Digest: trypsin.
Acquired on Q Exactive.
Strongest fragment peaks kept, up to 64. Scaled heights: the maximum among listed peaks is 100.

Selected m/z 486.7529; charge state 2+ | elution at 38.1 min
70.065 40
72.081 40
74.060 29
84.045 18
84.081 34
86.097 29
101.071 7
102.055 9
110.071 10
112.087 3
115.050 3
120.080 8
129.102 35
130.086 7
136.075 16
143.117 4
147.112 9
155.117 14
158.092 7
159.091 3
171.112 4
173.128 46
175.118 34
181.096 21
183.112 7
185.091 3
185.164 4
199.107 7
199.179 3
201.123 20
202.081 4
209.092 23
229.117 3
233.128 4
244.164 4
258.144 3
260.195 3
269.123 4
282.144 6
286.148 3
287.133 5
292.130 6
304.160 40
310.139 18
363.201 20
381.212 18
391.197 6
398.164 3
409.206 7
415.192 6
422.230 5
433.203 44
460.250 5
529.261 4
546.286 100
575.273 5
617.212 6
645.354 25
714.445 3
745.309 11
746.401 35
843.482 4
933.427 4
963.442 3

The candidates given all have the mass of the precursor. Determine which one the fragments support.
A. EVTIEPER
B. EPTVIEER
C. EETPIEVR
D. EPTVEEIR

Option B. The b and y ion matches total 4 for A, 7 for B, 2 for C and 5 for D.

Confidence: firm
Peak annotations:
70.065: imm(P)
72.081: imm(V)
74.060: imm(T)
84.045: imm(E-H2O)
86.097: imm(L/I)
102.055: a1
112.087: imm(R-NH3)
158.092: y1-NH3
173.128: int TV-CO
175.118: y1
183.112: int TV-H2O
199.107: a2
201.123: int TV
209.092: b2-H2O
286.148: y2-H2O
287.133: y2-NH3
304.160: y2
310.139: b3-H2O
409.206: b4-H2O
415.192: y3-H2O
422.230: y7^2
433.203: y3
529.261: y4-NH3
546.286: y4
645.354: y5
746.401: y6